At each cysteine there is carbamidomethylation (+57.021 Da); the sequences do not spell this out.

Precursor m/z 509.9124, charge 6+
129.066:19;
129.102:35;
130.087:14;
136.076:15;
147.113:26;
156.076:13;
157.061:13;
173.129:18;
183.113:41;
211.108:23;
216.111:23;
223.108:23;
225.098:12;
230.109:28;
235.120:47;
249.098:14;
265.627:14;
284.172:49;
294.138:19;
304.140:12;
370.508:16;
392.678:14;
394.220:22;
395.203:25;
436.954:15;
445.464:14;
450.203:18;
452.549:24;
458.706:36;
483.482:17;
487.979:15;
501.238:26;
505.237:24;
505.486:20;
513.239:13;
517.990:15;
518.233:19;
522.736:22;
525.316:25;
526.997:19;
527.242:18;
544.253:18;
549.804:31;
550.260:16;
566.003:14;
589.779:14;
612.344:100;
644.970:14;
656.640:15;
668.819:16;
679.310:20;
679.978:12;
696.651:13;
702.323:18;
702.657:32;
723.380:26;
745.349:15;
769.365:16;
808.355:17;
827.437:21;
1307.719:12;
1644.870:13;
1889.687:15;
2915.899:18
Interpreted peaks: 147.113: y1 | 284.172: y2 | 525.316: y4 | 612.344: y5 | 827.437: y7 | 235.120: b2 | 230.109: b4^2+ | 265.627: b5^2+ | 294.138: b6^2+ | 458.706: b10^2+ | 129.102: y1-H2O | 130.087: y1-NH3 | 394.220: y3-H2O | 395.203: y3-NH3 | 723.380: y6-NH3 | 304.140: b3-H2O | 392.678: b9-H2O^2+ | 518.233: b11-H2O^2+ | 769.365: b16-NH3^2+
Proposed sequence: HPSHAGGGTNHTLSISHSTSSSSSQSIQHK, 90%
Modified residues: none | Elemental formula: C124H196N44O47 | Monoisotopic mass: 3053.4299 Da | Matched intensity: 40% | From protein: Arginine-glutamic acid dipeptide repeats protein (LOC113502148, A0A7E5WF69) | Position in protein: 1211-1240

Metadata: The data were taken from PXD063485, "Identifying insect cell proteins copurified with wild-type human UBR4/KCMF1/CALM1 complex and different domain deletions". Derived from Trichoplusia ni. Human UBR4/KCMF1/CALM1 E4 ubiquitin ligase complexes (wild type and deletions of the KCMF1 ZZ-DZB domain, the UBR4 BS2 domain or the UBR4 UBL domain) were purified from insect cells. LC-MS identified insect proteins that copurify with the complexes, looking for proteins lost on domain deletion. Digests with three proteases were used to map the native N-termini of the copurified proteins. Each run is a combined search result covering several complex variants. Experimental condition: strain: High Five cells; material: purified recombinant human UBR4/KCMF1/CALM1 complex with copurified insect proteins; extract: HisTrap affinity and size-exclusion purification. Enzyme used for proteolysis: trypsin. Acquisition details: instrument Orbitrap Exploris 480, fragmentation HCD.